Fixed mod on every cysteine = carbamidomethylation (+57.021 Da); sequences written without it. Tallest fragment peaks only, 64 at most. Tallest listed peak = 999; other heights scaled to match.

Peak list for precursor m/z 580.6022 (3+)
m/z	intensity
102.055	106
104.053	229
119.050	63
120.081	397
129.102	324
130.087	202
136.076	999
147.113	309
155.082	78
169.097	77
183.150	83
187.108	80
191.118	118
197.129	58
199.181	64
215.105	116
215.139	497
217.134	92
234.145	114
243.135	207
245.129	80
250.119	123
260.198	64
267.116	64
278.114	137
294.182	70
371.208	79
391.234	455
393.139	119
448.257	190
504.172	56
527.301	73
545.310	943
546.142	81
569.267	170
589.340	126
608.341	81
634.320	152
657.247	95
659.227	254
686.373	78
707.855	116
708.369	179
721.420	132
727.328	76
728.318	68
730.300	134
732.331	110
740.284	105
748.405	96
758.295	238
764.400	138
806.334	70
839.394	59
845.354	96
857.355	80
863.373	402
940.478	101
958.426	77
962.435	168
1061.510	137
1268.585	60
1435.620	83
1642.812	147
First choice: LENYDVVMYPTPFK with an aluminium ion in place of three protons (+23.958 Da); the site is not settled (90%)
Protein: Acetyl-CoA carboxylase, putative (Tb08.10K10.720, Q57YR7)
Protein positions: 1169-1182
Neutral mass: 1738.785 Da
Interpreted peaks: y1 at 147.113 | y2 at 294.182 | y3 at 391.234 | y5 at 589.340 | b2 at 243.135 | b5 at 659.227 | b6 at 758.295 | y1-H2O at 129.102 | y1-NH3 at 130.087 | b6-H2O at 740.284 | a2 at 215.139 | a6 at 730.300 | ENYD[Cation:Al] internal at 546.142 | Imm-E at 102.055 | Imm-M at 104.053 | Imm-F at 120.081 | Imm-Y at 136.076

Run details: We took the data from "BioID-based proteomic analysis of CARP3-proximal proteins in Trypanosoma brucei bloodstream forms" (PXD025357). The sample is from Trypanosoma brucei. The sample: material: cells; time: bloodstream form. The digestion used trypsin. The peptides were measured on Q Exactive. Where isotope peaks gave a fragment's charge, it was converted to its singly charged m/z.